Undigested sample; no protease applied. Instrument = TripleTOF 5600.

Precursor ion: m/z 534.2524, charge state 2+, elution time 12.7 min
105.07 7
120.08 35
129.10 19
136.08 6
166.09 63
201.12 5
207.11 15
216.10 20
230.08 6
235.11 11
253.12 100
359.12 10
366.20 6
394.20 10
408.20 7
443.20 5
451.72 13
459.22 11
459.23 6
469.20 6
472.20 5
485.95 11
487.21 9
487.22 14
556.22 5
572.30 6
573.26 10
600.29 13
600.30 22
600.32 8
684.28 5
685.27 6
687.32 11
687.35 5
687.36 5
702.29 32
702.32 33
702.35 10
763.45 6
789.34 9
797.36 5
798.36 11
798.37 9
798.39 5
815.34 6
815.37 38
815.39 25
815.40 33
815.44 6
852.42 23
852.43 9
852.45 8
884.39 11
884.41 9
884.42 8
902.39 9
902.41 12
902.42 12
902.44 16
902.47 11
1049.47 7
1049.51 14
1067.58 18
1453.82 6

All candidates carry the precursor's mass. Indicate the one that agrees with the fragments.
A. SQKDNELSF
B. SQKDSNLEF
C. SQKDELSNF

A

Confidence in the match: 0.99
Fragment matches:
120.08 → imm F
166.09 → y1
201.12 → internal-LS
216.10 → b2
230.08 → internal-DN
235.11 → y2-H2O
253.12 → y2
359.12 → internal-DNE
366.20 → y3
408.20 → b7 2+
443.20 → b8-NH3 2+
451.72 → b8 2+
459.22 → b4
472.20 → internal-DNEL
487.21 → internal-KDNE
556.22 → b5-NH3
573.26 → b5
684.28 → b6-H2O
685.27 → b6-NH3
702.32 → b6
797.36 → b7-H2O
798.36 → b7-NH3
815.39 → b7
852.42 → y7
884.41 → b8-H2O
902.42 → b8